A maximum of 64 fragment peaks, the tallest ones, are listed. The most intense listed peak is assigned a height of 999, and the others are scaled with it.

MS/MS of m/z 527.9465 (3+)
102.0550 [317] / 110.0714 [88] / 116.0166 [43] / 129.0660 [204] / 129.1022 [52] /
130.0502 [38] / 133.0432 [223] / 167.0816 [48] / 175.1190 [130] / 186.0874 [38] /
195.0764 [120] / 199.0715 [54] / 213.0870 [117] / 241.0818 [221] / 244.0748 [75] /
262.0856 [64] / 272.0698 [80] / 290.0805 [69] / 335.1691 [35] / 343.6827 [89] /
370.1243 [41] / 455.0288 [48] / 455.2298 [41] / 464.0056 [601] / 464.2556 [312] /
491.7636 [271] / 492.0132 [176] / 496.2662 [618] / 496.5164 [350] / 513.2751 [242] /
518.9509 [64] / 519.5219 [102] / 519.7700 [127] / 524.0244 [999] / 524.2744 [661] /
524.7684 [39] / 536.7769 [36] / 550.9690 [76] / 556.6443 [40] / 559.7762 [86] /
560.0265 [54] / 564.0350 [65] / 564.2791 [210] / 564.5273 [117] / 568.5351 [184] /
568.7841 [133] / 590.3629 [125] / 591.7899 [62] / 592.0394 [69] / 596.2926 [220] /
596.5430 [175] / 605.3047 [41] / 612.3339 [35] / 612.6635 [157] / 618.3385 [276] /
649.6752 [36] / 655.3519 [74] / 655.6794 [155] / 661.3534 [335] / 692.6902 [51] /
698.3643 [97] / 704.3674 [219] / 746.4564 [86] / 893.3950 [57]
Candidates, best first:
1) HPELQC[+57.0215]AGVTVSKR | 50%
Precursor neutral mass: 1580.818 Da
Fragment ions:
  102.06 E immonium
  110.07 H immonium
  133.04 C(cam) immonium
  175.12 y1+
  590.36 y5+
  605.30 b5+
  746.46 y7+
  893.40 b8+

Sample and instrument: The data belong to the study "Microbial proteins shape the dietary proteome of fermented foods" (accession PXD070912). The digesting enzyme was trypsin. Acquisition details: instrument Orbitrap Exploris 480, fragmentation HCD.